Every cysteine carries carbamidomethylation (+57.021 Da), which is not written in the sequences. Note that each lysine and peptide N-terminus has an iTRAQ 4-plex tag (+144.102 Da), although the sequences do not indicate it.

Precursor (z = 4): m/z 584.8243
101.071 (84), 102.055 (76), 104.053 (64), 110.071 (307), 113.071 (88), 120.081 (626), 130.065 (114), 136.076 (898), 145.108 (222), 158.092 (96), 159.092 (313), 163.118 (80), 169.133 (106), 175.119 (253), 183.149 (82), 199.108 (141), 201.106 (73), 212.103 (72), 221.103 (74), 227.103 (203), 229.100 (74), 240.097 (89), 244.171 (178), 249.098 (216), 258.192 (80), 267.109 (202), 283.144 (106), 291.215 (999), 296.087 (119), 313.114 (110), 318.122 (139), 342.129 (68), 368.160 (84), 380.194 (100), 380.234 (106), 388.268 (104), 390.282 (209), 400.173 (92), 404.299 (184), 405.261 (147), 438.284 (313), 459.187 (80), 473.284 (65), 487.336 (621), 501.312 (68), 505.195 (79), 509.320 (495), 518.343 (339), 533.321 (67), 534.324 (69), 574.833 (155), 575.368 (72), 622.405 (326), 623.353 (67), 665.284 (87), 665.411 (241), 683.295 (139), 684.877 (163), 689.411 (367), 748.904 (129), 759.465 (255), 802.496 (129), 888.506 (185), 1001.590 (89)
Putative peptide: FLLGNLTGFNPETDSVPVK
Probability: 0.90
Modified residues: only the fixed ones | Precursor mass error: +0.6 ppm | Cleavages seen: 8 of 18 | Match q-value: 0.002 | Protein's organism: Mus musculus | Residues whose order the peaks leave open: F1-L2, T7-V16
Peaks accounted for:
102.055  Imm-E
120.081  Imm-F
145.108  cleaved tag
244.171  y(3)²⁺
291.215  y(1)
390.282  y(2)
405.261  b(2)
487.336  y(3)
518.343  b(3)
575.368  b(4)
689.411  b(5)
802.496  b(6)

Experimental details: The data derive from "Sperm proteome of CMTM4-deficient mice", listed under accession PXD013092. Source organism: Mus musculus. The protease used was trypsin. Mass spectrometer: Q Exactive.